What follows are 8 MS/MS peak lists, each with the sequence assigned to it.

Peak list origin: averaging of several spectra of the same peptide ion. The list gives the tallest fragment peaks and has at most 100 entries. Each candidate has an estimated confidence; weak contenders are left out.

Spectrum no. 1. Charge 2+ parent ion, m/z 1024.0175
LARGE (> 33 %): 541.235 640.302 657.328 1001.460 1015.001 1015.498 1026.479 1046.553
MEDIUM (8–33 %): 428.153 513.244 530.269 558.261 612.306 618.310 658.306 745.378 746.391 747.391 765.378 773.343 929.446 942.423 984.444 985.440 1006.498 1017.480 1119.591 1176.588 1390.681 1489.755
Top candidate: QQMGLVSQEPALFNDTIR (confidence 0.90)
Chemical formula: C88H143N25O29S | Cleavages seen: 5 of 17
Explained peaks: 428.153 = b4-NH3, 530.269 = a5, 541.235 = b5-NH3, 558.261 = b5, 618.310 = y5, 640.302 = b6-NH3, 657.328 = b6, 658.306 = internal-PALFND, 745.378 = y13++, 765.378 = y6, 984.444 = b9-NH3, 985.440 = b9-NH3 M+1, 1001.460 = b9, 1015.001 = precursor-H2O++, 1015.498 = precursor-NH3++, 1046.553 = y9, 1390.681 = y12, 1489.755 = y13

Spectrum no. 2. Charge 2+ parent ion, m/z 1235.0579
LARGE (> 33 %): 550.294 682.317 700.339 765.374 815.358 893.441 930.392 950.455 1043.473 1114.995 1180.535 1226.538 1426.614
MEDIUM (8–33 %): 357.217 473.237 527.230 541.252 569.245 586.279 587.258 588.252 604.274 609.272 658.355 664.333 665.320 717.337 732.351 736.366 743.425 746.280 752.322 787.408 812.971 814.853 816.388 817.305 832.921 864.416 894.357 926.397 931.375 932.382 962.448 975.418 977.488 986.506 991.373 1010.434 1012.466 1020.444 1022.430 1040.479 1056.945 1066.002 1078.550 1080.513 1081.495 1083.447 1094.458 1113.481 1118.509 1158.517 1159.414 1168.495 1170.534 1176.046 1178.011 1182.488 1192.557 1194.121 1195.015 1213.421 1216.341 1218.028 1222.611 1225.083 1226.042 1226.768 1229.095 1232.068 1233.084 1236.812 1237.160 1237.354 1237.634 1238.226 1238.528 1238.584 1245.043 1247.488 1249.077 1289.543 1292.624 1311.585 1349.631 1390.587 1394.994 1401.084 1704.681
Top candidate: SGVIDDIDDIDMTEGQTNDFLR (confidence 0.99)
Chemical formula: C102H161N27O42S | Cleavages seen: 15 of 21
Explained peaks: 357.217 = b4, 550.294 = y4, 569.245 = b6-H2O, 587.258 = b6, 664.333 = y5, 682.317 = b7-H2O, 700.339 = b7, 765.374 = y6, 815.358 = b8, 893.441 = y7, 930.392 = b9, 950.455 = y8, 1043.473 = b10, 1056.945 = y18++, 1113.481 = y19++, 1158.517 = b11, 1180.535 = y10, 1226.042 = precursor-H2O++, 1226.538 = precursor-NH3++, 1289.543 = b12, 1311.585 = y11, 1390.587 = b13, 1426.614 = y12, 1704.681 = b16

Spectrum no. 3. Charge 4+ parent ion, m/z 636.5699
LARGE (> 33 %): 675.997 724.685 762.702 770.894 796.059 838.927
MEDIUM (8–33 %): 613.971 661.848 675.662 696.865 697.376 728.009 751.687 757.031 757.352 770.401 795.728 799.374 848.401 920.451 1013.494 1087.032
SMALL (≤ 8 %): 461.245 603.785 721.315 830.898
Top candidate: SAVNFGQYHFAGYFPNRPTTIR (confidence 0.90)
Chemical formula: C118H167N33O31 | Cleavages seen: 8 of 21
Explained peaks: 613.971 = y15+++, 675.662 = y17+++, 675.997 = y17+++ M+1, 696.865 = y12++, 697.376 = y12++ M+1, 724.685 = y18+++, 762.702 = y19+++, 770.401 = y13++, 770.894 = y13++ M+1, 795.728 = y20+++, 796.059 = y20+++ M+1, 838.927 = y14++, 920.451 = y15++

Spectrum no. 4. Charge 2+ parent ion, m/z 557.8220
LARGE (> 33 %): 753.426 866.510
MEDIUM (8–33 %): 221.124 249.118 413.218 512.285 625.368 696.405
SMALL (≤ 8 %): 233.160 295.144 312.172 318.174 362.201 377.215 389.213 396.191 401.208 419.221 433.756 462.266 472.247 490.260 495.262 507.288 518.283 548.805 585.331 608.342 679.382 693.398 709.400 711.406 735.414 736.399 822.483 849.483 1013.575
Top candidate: TFLGALVTHR (confidence 0.99)
Chemical formula: C51H83N15O13 | Cleavages seen: 8 of 9
Explained peaks: 221.124 = a2, 249.118 = b2, 295.144 = y2-NH3, 312.172 = y2, 318.174 = internal-FLG, 362.201 = b3, 377.215 = y7++, 389.213 = internal-FLGA, 396.191 = y3-NH3, 401.208 = b4-H2O, 413.218 = y3, 419.221 = b4, 433.756 = y8++, 462.266 = a5, 472.247 = b5-H2O, 490.260 = b5, 495.262 = y4-NH3, 507.288 = y9++, 512.285 = y4, 548.805 = precursor-H2O++, 585.331 = b6-H2O, 608.342 = y5-NH3, 625.368 = y5, 679.382 = y6-NH3, 696.405 = y6, 735.414 = y7-H2O, 736.399 = y7-NH3, 753.426 = y7, 849.483 = y8-NH3, 866.510 = y8, 1013.575 = y9

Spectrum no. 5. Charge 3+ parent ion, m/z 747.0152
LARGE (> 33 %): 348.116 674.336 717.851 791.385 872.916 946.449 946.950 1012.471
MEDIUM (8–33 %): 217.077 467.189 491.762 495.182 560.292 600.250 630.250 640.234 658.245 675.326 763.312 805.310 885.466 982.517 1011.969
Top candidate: SEMFYFSPMHPPLTEAAQR (confidence 0.99)
Chemical formula: C101H147N25O29S2 | Cleavages seen: 10 of 18
Explained peaks: 217.077 = b2, 348.116 = b3, 467.189 = a4, 491.762 = y9++, 495.182 = b4, 560.292 = y10++, 630.250 = a5, 640.234 = b5-H2O, 658.245 = b5, 674.336 = y12++, 675.326 = y6, 717.851 = y13++, 791.385 = y14++, 805.310 = b6, 872.916 = y15++, 885.466 = y8, 946.449 = y16++, 946.950 = y16++ M+1, 982.517 = y9, 1011.969 = y17++, 1012.471 = y17++ M+1

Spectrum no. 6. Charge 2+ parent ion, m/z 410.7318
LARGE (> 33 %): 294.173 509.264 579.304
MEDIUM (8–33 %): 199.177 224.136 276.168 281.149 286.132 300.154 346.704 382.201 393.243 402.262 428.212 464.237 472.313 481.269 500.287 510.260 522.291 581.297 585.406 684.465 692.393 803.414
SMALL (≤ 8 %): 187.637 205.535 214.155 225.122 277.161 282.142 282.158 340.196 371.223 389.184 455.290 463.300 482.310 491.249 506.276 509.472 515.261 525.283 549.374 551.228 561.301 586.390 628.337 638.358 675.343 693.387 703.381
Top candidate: QLGEVFK (confidence 0.99)
Chemical formula: C38H61N9O11 | Cleavages seen: 5 of 6
Explained peaks: 214.155 = a2, 224.136 = b2-H2O, 225.122 = b2-NH3, 276.168 = y2-H2O, 277.161 = y2-NH3, 281.149 = y5-H2O++, 282.142 = b3-NH3, 294.173 = y2, 300.154 = internal-LGE, 346.704 = y6++, 393.243 = y3, 428.212 = b4, 509.264 = b5-H2O, 510.260 = b5-NH3, 522.291 = y4, 561.301 = y5-H2O, 579.304 = y5, 675.343 = y6-NH3, 692.393 = y6, 693.387 = y6 M+1

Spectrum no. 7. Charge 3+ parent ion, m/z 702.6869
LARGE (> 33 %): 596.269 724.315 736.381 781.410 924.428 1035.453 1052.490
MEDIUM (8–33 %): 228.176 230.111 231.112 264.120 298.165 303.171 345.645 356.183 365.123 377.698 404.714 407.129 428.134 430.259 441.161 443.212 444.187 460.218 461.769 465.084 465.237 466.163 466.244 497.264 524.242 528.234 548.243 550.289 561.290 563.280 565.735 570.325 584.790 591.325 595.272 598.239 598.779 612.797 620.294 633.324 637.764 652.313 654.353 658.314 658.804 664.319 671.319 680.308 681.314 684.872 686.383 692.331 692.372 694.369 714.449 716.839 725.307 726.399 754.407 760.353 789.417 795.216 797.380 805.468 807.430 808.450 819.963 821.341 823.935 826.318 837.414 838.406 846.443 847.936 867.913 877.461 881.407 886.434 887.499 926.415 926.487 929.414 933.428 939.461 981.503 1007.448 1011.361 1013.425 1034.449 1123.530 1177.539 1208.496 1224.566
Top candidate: SAAPVAAAAATTAQSLEESFGR (confidence 0.99)
Chemical formula: C89H144N26O33 | Cleavages seen: 11 of 21
Explained peaks: 230.111 = b3, 466.244 = y4, 497.264 = b6, 550.289 = b7-H2O, 595.272 = y5, 612.797 = y11++, 692.372 = b9-H2O, 724.315 = y6, 725.307 = y6 M+1, 781.410 = b10, 837.414 = y7, 838.406 = y7 M+1, 924.428 = y8, 1035.453 = y9-NH3, 1052.490 = y9, 1123.530 = y10, 1224.566 = y11

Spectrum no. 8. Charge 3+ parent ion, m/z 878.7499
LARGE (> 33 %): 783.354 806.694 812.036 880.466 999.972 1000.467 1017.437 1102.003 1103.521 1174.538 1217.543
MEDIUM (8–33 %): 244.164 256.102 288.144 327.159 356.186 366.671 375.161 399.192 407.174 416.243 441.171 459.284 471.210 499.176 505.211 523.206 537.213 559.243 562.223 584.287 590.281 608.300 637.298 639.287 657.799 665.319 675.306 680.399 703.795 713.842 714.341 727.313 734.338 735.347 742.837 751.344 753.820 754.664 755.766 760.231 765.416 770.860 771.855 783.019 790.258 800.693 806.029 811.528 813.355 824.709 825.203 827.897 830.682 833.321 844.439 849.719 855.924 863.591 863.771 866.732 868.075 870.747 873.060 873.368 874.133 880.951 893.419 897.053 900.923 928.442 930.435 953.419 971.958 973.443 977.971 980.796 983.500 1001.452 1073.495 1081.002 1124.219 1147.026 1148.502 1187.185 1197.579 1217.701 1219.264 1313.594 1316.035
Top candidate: SISGSGFGSGSGLGGLSTDMDSFASKPK (confidence 0.90)
Chemical formula: C111H176N30O42S | Cleavages seen: 12 of 27
Explained peaks: 244.164 = y2, 288.144 = b3, 327.159 = b4-H2O, 459.284 = y4, 471.210 = b6-H2O, 675.306 = b8-H2O, 713.842 = y13++, 770.860 = y15++, 783.019 = y25+++, 812.036 = y26+++, 849.719 = y27+++, 855.924 = y17++, 873.060 = precursor-NH3+++, 999.972 = y21++, 1000.467 = y21++ M+1, 1073.495 = y22++, 1102.003 = y23++, 1217.543 = y26++, 1313.594 = y12

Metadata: Sample: Zea mays. The data were collected using CID fragmentation.